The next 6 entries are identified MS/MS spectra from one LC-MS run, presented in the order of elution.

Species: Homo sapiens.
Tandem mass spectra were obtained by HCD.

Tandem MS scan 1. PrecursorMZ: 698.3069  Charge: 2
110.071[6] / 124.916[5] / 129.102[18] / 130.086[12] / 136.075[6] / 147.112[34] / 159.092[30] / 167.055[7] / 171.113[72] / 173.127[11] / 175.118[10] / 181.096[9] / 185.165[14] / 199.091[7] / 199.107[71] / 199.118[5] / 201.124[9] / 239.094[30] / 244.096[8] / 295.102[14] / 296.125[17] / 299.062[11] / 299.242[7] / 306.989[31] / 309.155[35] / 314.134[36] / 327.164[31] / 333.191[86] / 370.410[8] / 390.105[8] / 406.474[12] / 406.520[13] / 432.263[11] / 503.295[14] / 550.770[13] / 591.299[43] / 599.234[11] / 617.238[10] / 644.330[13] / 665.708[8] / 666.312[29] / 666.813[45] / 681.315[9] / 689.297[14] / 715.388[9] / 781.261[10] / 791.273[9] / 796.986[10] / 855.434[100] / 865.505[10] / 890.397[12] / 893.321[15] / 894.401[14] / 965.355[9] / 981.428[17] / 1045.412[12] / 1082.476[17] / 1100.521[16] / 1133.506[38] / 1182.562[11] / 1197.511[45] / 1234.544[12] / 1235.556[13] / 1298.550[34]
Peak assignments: y1-H2O+ at 129.102, y1-NH3+ at 130.086, y1+ at 147.112, Imm-W at 159.092, a2+ at 171.113, b2-H2O+ at 181.096, b2+ at 199.107, b3-H2O+ at 296.125, b3+ at 314.134, y2+ at 333.191, y3+ at 432.263, y4+ at 503.295, b6-H2O+ at 599.234, b6+ at 617.238, parent-H2O++ at 689.297, b8+ at 893.321, y7+ at 894.401, y8+ at 981.428, b10-H2O+ at 1045.412, y9+ at 1082.476, y10-CH4SO+ at 1133.506, y10+ at 1197.511, y11+ at 1298.550
Proposed peptide: PTDTSDM(+15.99)EAVWK (prob. 0.99)

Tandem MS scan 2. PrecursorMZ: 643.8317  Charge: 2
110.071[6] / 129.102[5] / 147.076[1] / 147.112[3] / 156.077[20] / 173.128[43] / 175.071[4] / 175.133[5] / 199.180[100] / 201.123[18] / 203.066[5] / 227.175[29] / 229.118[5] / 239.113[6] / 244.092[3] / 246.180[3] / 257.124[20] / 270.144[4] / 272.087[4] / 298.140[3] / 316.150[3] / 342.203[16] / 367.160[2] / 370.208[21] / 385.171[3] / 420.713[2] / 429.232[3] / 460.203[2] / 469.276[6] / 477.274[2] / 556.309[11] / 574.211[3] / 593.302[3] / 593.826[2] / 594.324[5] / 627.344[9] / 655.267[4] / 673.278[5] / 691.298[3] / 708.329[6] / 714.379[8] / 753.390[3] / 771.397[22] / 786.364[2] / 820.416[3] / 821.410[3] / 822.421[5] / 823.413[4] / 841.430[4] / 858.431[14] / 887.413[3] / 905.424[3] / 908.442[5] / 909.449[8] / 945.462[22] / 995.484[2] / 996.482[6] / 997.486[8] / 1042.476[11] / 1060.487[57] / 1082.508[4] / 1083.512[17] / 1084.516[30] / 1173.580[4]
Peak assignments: Imm-H at 110.071, internal SS-CO at 147.076, y1+ at 156.077, internal SS at 175.071, a2+ at 199.180, internal ID-CO at 201.123, internal DS at 203.066, b2+ at 227.175, internal ID at 229.118, y2-H2O+ at 239.113, y2+ at 257.124, internal IDS-H2O at 298.140, internal IDS at 316.150, b3+ at 342.203, y3+ at 370.208, y9-H2O++ at 420.713, b4+ at 429.232, y4+ at 469.276, y5+ at 556.309, y6+ at 627.344, y7+ at 714.379, y8-H2O+ at 753.390, y8+ at 771.397, y9+ at 858.431, y10+ at 945.462, y11-H2O+ at 1042.476, y11+ at 1060.487, y12+ at 1173.580
Proposed peptide: LIDSSGSASVLTH (prob. 0.99)

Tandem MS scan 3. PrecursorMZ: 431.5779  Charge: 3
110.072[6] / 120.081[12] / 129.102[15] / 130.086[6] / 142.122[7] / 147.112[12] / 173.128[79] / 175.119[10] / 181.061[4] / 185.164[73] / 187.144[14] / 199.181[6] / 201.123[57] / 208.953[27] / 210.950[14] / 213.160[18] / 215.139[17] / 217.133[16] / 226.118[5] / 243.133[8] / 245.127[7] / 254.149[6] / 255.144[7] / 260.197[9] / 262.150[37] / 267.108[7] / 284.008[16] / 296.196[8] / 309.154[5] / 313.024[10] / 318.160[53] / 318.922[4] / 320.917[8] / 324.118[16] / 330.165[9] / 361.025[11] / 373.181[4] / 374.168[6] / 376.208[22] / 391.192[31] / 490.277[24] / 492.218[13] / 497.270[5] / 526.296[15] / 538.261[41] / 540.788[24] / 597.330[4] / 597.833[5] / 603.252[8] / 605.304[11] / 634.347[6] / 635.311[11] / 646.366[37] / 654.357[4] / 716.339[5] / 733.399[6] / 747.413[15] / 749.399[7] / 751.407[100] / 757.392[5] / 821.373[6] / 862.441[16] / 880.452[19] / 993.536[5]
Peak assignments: Imm-H at 110.072, y1-H2O+ at 129.102, y1-NH3+ at 130.086, y1+ at 147.112, a2+ at 185.164, b2+ at 213.160, y2+ at 260.197, internal SLE at 330.165, y6++ at 376.208, internal EPQH at 492.218, y8++ at 497.270, y4+ at 526.296, y9++ at 540.788, y10++ at 597.330, y10++ 13C at 597.833, internal PQHEL at 605.304, y5+ at 654.357, y6-H2O+ at 733.399, y6+ at 751.407, y7-H2O+ at 862.441, y7+ at 880.452, y8+ at 993.536
Proposed peptide: VLSLEPQHELK (prob. 0.99)

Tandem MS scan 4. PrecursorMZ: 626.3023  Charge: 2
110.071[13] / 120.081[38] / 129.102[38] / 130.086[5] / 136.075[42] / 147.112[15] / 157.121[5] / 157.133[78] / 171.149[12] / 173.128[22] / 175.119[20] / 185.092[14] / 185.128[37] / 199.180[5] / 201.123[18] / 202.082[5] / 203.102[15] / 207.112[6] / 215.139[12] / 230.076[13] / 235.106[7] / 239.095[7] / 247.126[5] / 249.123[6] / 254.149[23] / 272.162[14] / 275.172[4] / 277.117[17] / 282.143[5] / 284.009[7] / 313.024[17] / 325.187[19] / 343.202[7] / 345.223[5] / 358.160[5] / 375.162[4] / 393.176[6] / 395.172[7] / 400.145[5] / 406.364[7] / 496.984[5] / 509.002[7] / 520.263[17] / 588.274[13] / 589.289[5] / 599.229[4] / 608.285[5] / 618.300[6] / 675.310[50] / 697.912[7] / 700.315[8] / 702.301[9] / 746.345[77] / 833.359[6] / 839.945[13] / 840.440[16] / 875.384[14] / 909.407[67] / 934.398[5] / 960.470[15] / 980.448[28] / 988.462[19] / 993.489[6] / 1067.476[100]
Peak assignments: Imm-Y at 136.075, a2+ at 157.133, internal IS-CO at 173.128, y1+ at 175.119, b2+ at 185.128, internal IS at 201.123, internal AY-CO at 207.112, internal AY at 235.106, b3-H2O+ at 254.149, b3+ at 272.162, b4-H2O+ at 325.187, b4+ at 343.202, internal SAYA at 393.176, y4+ at 588.274, y5+ at 675.310, y6+ at 746.345, y7+ at 909.407, y8+ at 980.448, y9+ at 1067.476
Proposed peptide: AISAYASSYYR (prob. 0.99)

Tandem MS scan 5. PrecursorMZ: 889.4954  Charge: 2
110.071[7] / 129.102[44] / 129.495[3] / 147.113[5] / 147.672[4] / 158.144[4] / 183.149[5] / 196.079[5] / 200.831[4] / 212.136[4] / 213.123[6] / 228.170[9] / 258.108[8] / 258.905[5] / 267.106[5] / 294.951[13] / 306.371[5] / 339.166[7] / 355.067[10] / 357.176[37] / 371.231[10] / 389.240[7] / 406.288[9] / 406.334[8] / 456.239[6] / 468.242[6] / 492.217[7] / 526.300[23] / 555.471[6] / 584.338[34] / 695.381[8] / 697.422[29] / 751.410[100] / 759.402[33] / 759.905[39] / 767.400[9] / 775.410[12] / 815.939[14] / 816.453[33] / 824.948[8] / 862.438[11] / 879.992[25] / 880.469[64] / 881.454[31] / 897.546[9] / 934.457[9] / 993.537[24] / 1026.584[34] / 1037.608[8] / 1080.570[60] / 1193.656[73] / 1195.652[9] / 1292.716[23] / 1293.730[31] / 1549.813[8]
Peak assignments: Imm-H at 110.071, y1-H2O+ at 129.102, y1+ at 147.113, b2+ at 228.170, internal EQ at 258.108, internal VEQ-H2O at 339.166, internal VEQ at 357.176, y3-H2O+ at 371.231, y3+ at 389.240, b4-NH3+ at 468.242, internal EPQH at 492.217, y4+ at 526.300, b5+ at 584.338, b6+ at 697.422, y6+ at 751.410, b13++ at 759.402, b13++ 13C at 759.905, y13++ at 775.410, b14++ at 815.939, y14++ at 824.948, y7-H2O+ at 862.438, parent-H2O++ at 879.992, b8+ at 897.546, y8+ at 993.537, b9+ at 1026.584, y9+ at 1080.570, y10+ at 1193.656, y11+ at 1292.716, y11+ 13C at 1293.730, y13+ at 1549.813
Proposed peptide: KVEQVLSLEPQHELK isolated at M+1 (prob. 0.90)

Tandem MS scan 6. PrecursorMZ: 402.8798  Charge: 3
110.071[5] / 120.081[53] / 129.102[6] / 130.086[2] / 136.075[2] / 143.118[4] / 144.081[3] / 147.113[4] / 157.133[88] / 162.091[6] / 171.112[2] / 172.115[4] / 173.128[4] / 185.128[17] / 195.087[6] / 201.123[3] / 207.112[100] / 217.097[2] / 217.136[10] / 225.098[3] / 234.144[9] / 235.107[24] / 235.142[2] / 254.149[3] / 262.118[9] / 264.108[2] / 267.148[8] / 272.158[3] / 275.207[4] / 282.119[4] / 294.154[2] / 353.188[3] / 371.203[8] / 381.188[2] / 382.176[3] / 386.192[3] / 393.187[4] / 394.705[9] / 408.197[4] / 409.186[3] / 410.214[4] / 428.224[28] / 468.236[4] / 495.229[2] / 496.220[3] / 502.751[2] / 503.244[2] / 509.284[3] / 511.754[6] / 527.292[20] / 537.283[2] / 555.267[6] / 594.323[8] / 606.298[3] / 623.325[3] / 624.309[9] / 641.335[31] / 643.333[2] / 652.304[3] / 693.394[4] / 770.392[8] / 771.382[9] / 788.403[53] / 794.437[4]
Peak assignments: Imm-H at 110.071, Imm-F at 120.081, y1-H2O+ at 129.102, y1-NH3+ at 130.086, y1+ at 147.113, a2+ at 157.133, internal IS-CO at 173.128, b2+ at 185.128, internal GH at 195.087, internal IS at 201.123, internal SF-CO at 207.112, internal SF-H2O at 217.097, internal HS at 225.098, y2+ at 234.144, internal SF at 235.107, b3-H2O+ at 254.149, internal FN at 262.118, internal GHS-H2O at 264.108, b3+ at 272.158, internal GHS at 282.119, internal VGH at 294.154, y3-H2O+ at 353.188, y3+ at 371.203, internal VGHS at 381.188, internal SFF at 382.176, y7-NH3++ at 386.192, y7++ at 394.705, internal NVGH at 408.197, internal FFN at 409.186, y4-H2O+ at 410.214, y4+ at 428.224, y8++ at 468.236, internal SFFN at 496.220, y9-H2O++ at 502.751, y9-NH3++ at 503.244, y5-H2O+ at 509.284, y9++ at 511.754, y5+ at 527.292, y6-H2O+ at 623.325, y6-NH3+ at 624.309, y6+ at 641.335, y7-H2O+ at 770.392, y7-NH3+ at 771.382, y7+ at 788.403
Proposed peptide: AISFFNVGHSK (prob. 0.99)